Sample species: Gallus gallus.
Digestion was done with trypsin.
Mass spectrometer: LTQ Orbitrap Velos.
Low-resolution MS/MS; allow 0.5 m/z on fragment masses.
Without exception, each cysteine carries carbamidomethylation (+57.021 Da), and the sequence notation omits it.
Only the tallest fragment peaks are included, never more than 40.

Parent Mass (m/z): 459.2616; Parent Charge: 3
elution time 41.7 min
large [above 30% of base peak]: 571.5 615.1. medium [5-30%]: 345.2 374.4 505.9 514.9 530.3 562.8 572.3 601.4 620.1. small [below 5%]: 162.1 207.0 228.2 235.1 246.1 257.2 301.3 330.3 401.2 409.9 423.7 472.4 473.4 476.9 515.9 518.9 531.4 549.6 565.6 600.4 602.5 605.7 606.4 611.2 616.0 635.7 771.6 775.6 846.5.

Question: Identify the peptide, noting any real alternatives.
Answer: FSIEKGIAGQVAR, secure

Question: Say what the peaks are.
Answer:
y2-H2O 228.2
b2 235.1
y2 246.1
y6++ 301.3
b3-H2O 330.3
y3 345.2
b8++ 423.7
y4 473.4
y10++ 514.9
y5 530.3
y5 isotope 531.4
y11++ 571.5
y6 or b12++ 601.4
y12++ 615.1
y8 771.6
b7 775.6
b8 846.5

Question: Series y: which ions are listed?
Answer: y2, y3, y4, y5, y6, y8, y10, y11 and y12.

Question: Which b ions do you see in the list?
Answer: b2, b7 and b8.